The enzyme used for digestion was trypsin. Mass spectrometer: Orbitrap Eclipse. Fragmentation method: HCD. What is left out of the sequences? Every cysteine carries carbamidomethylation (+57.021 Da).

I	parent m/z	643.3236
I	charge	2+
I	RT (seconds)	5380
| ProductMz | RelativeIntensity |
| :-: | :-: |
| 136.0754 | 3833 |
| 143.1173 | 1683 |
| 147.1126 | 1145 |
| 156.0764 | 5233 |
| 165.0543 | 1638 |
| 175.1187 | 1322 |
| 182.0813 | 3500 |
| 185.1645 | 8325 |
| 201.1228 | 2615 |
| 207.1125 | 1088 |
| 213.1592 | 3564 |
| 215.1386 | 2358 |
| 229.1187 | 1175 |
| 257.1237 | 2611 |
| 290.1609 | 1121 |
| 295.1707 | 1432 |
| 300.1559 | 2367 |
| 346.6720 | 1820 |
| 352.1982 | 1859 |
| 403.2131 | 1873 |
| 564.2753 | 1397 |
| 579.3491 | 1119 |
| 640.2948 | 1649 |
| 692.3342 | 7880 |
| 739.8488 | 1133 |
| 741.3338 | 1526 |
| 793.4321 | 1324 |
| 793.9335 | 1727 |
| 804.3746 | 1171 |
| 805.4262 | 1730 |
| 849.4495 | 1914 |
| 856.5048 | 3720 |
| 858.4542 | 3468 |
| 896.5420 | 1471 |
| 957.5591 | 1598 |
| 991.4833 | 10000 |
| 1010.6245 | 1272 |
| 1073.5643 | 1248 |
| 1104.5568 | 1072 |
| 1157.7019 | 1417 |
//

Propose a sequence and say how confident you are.
- HITPDQLADLY [confident]

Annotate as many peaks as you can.
b9 at 991.4833 | b6 at 692.3342 | imm. Y at 136.0754 | y1 at 182.0813 | b8-18 at 858.4542 | int(DL-28) at 201.1228 | int(LAD) at 300.1559 | int(IT) at 215.1386 | b7^2+ at 403.2131 | b3 at 352.1982 | b6^2+ at 346.6720 | b7 at 805.4262 | int(PDQLAD) at 640.2948 | b5 at 564.2753 | int(DL) at 229.1187 | b10 at 1104.5568

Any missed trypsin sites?
It has none.